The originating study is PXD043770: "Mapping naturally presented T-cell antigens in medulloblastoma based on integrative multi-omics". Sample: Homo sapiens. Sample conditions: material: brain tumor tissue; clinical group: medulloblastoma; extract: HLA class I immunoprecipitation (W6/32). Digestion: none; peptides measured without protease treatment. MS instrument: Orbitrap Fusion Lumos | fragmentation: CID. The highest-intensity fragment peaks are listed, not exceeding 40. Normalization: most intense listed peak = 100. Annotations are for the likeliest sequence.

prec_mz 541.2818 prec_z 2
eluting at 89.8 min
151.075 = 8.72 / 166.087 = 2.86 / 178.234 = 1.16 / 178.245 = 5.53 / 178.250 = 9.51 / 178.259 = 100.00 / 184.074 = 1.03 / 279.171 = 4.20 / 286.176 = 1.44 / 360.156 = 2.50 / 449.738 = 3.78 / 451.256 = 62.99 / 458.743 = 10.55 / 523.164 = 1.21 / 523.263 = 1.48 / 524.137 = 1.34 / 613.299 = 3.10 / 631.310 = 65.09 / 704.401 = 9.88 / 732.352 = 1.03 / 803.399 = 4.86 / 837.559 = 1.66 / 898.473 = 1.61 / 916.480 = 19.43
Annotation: y1 166.087, y2 279.171, int(TAL) 286.176, b3-H2O 360.156, y4 451.256, b6-H2O 613.299, b6 631.310, y7 704.401, b7 732.352, b8 803.399, b9-H2O 898.473, b9 916.480
Proposed sequence: ETFPGVTALF (near certain)
Calculated monoisotopic mass: 1080.5492 Da
Precursor mass error: -0.1 ppm
Share of listed intensity explained: 55%
Residues whose order the peaks leave open: E1-F3, P4-V6